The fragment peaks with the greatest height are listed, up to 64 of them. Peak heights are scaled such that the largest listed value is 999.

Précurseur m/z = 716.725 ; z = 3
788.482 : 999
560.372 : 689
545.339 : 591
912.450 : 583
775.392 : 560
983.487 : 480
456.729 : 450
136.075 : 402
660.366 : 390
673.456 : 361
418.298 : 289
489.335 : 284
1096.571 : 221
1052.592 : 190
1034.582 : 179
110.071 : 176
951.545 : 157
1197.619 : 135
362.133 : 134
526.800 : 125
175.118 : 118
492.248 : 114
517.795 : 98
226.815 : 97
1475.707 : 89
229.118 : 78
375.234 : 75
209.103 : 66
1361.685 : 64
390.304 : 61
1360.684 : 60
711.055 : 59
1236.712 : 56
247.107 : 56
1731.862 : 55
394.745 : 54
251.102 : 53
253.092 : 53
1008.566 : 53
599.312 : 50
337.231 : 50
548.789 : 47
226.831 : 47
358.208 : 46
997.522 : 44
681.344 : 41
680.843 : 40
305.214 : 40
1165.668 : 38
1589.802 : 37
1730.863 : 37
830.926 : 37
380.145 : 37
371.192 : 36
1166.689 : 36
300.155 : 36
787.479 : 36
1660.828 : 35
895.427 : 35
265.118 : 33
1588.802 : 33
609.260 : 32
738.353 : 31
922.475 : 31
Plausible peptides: {"[+304.2071]-IAAIDYTLAHDDGISLR": "confident, 99%"}
Modified residues: a TMTpro tag on the N-terminus
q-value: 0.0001
Observed mass: 2147.153 Da
Assignments: 110.071 (Imm-H) | 136.075 (Imm-Y) | 175.118 (y1) | 209.103 (internal-AH) | 229.118 (internal-ID) | 247.107 (internal-YT-H2O) | 253.092 (internal-HD) | 265.118 (internal-YT) | 300.155 (internal-AID) | 305.214 (whole tag) | 358.208 (y3-NH3) | 362.133 (internal-DYT-H2O) | 371.192 (internal-AAID) | 375.234 (y3) | 380.145 (internal-DYT) | 390.304 (a1) | 418.298 (b1) | 456.729 (y8^2) | 489.335 (b2) | 492.248 (y9^2) | 545.339 (y5) | 548.789 (y10^2) | 560.372 (b3) | 599.312 (y11^2) | 660.366 (y6) | 673.456 (b4) | 680.843 (y12^2) | 681.344 (y12^2+i) | 738.353 (y13^2) | 775.392 (y7) | 788.482 (b5) | 830.926 (b13^2) | 895.427 (y8-NH3) | 912.450 (y8) | 951.545 (b6) | 983.487 (y9) | 1034.582 (b7-H2O) | 1052.592 (b7) | 1096.571 (y10) | 1165.668 (b8) | 1197.619 (y11) | 1236.712 (b9) | 1360.684 (y12) | 1361.685 (y12+i) | 1475.707 (y13) | 1588.802 (y14) | 1589.802 (y14+i) | 1730.863 (y16) | 1731.862 (y16+i)

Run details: Proteins were proteolysed with trypsin. The instrument was Orbitrap Fusion Lumos.